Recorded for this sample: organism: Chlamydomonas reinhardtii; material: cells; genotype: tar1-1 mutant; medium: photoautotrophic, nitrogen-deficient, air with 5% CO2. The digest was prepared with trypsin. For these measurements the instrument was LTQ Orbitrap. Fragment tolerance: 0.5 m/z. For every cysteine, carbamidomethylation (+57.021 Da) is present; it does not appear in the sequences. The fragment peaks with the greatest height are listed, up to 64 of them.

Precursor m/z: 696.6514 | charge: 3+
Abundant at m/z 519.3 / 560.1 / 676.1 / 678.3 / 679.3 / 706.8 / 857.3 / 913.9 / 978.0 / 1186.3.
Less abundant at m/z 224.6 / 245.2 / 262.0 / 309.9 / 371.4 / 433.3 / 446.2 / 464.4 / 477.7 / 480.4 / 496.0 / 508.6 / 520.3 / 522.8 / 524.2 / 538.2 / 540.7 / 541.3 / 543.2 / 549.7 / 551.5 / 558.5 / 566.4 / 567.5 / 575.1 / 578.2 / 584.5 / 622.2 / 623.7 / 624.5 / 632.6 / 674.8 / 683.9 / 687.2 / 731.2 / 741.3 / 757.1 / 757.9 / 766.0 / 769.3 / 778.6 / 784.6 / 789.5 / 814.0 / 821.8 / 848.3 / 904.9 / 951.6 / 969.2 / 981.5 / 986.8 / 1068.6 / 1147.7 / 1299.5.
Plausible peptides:
1. AADLFTS[+79.9663]AEAELLTEALQD: 0.45
2. AADLFT[+79.9663]SAEAELLTEALQD: 0.40
Peaks accounted for, taking the likeliest candidate: 262.0 y2, 446.2 y4, 575.1 y5, 676.1 y6, 706.8 b13^2, 789.5 y7, 821.8 b15^2, 848.3 b16-18^2, 857.3 b8 or b16^2, 904.9 b17-18^2, 913.9 b17^2, 978.0 b18^2, 1186.3 b11, 1299.5 b12